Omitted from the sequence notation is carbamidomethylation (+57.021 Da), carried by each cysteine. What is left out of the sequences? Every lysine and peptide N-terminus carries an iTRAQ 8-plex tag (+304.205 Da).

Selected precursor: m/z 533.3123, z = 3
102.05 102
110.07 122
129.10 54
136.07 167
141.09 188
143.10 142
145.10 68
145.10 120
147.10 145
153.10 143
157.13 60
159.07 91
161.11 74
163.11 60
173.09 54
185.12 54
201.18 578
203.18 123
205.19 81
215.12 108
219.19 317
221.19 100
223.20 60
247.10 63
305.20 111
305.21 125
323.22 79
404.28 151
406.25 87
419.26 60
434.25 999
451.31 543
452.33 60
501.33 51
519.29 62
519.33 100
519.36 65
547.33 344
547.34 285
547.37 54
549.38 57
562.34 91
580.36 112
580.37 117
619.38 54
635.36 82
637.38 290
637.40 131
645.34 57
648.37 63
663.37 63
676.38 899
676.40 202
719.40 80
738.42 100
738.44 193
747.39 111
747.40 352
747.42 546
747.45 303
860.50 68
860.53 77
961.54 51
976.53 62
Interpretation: EIEAITGEK - 99%
Formula: C56[13C]14H120N16[15N]2O23
Calculated monoisotopic mass: 1596.9184 Da
Explained intensity: 42%
Bonds covered: 8 of 8
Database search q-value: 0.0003
Explained peaks:
451.31 → y1+
580.36 → y2+
637.38 → y3+
738.44 → y4+
434.25 → b1+
547.34 → b2+
676.38 → b3+
747.42 → b4+
860.50 → b5+
961.54 → b6+
562.34 → y2-H2O+
406.25 → a1+
519.33 → a2+
648.37 → a3+

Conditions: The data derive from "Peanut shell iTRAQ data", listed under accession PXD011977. The sample comes from Arachis hypogaea. enzyme=trypsin. Spectrometer: TripleTOF 5600.